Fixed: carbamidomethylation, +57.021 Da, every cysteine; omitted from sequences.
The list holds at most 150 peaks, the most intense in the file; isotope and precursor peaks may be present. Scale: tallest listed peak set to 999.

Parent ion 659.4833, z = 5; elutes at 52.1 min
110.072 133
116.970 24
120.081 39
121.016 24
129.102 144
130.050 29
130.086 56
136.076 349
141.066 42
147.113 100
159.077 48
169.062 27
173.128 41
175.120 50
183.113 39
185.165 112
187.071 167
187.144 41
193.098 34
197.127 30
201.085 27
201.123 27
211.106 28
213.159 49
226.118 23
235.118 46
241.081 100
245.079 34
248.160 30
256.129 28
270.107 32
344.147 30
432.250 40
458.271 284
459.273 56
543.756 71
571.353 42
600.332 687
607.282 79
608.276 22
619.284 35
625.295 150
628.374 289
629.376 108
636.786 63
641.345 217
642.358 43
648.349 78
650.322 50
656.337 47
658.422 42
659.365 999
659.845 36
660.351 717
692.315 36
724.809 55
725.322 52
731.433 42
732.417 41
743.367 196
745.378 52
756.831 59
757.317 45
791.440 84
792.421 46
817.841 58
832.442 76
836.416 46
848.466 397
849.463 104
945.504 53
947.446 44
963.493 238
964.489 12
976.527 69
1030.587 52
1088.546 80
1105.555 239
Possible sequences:
  TTPHHHHVEENEEGEEEGEDEVSHGDVTK (0.90)
Elemental formula: C134H197N41O57 | Calculated monoisotopic mass: 3292.3777 Da | Backbone bonds with an ion: 10 of 28 | Species: Apis mellifera | Neutral mass: 3292.380 Da
Peaks accounted for: [(110.072, "imm(H)"), (129.102, "y(1)-H2O+"), (130.086, "y(1)-NH3+"), (147.113, "y(1)+"), (248.160, "y(2)+"), (543.756, "y(10)++"), (608.276, "y(11)++"), (636.786, "y(12)++"), (656.337, "y(6)+"), (724.809, "b(12)++"), (743.367, "y(7)+"), (756.831, "y(14)-H2O++"), (757.317, "y(14)-NH3++"), (817.841, "b(14)++"), (947.446, "b(8)+")]

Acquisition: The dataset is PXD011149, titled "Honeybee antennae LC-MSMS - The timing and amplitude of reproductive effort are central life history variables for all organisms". The sample under study is from Apis mellifera. The proteins had been digested by trypsin. Tandem mass spectra were obtained on Q Exactive.